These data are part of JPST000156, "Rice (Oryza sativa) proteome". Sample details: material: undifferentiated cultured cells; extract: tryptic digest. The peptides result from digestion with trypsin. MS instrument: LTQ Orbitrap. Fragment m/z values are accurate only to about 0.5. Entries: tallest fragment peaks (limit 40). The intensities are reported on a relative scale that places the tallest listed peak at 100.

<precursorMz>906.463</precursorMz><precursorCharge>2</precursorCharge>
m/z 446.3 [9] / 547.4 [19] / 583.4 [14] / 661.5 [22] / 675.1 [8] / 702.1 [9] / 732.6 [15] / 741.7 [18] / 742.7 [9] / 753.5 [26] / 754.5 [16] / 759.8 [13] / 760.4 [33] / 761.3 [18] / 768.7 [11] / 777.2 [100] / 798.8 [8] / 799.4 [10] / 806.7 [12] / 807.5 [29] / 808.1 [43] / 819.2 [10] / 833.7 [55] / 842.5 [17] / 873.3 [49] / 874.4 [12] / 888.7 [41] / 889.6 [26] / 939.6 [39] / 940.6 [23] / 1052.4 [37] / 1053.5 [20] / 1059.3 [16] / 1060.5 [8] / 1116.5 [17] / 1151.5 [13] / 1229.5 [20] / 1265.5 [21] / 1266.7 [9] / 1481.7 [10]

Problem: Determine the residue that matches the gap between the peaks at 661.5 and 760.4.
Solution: The spacing comes out at 98.9. That corresponds to valine (V), residue mass 99.1.

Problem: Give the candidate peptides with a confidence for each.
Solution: (-17.03)-QSPGGHNVIWGLHDALK (85%) / (-17.03)-QSPGGHNVIWGLHDAIK (10%)

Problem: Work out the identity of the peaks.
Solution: 446.3: y4, 547.4: b6, 583.4: y5, 661.5: b7, 675.1: b13-H2O++, 702.1: y12++, 741.7: b14++, 753.5: y7, 754.5: y7 isotope, 760.4: b8, 761.3: b8 isotope, 777.2: b15++, 798.8: y15-H2O++, 807.5: y15++, 833.7: b16++, 873.3: b9, 874.4: b9 isotope, 939.6: y8, 940.6: y8 isotope, 1052.4: y9, 1053.5: y9 isotope, 1059.3: b10, 1060.5: b10 isotope, 1116.5: b11, 1151.5: y10, 1229.5: b12, 1481.7: b14